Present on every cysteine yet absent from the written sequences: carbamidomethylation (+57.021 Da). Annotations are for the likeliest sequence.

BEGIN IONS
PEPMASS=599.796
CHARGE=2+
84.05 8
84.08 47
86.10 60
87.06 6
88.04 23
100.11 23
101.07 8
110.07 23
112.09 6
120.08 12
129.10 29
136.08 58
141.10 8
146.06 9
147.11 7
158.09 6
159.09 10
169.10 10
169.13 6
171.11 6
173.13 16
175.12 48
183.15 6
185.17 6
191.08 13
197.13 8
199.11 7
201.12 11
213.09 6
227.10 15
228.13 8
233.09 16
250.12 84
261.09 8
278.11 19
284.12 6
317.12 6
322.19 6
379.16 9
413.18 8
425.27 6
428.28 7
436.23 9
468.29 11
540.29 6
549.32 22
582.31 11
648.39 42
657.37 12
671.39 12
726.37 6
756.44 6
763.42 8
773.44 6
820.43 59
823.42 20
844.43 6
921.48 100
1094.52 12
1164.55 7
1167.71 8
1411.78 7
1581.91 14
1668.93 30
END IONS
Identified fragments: y(1) (175.12) | y(2) (322.19) | y(3) (436.23) | y(4) (549.32) | y(5) (648.39) | y(6) (763.42) | y(7) (820.43) | y(8) (921.48) | b(2) (278.11) | b(3) (379.16) | y(1)-NH3 (158.09) | b(2)-NH3 (261.09) | a(1) (87.06) | a(2) (250.12) | internal-LN (228.13) | L/I immonium (86.10) | D immonium (88.04) | R-NH3 immonium (112.09) | F immonium (120.08) | Y immonium (136.08)
Suggested sequence: NYTGDVLNFR 0.99
Modified residues: none
Chemical formula: C53H79N15O17
Monoisotopic mass: 1197.5778 Da
Matched intensity: 54%
Bond coverage: 8 of 9
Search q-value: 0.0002
From protein: PTS-dependent dihydroxyacetone kinase, dihydroxyacetone-binding subunit DhaK (dhaK2, A0ABY3ZBZ6)
Residues: 105-114
Precursor neutral mass: 1197.577 Da
Order not fixed by the main ion series: N1-Y2

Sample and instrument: Species of origin: Streptomyces rimosus subsp. rimosus. Conditions of this sample: material: cells. Proteolysis was carried out with trypsin. The peptides were measured on Q Exactive HF. Fragment peaks have been charge-reduced to 1+ wherever their charge could be determined.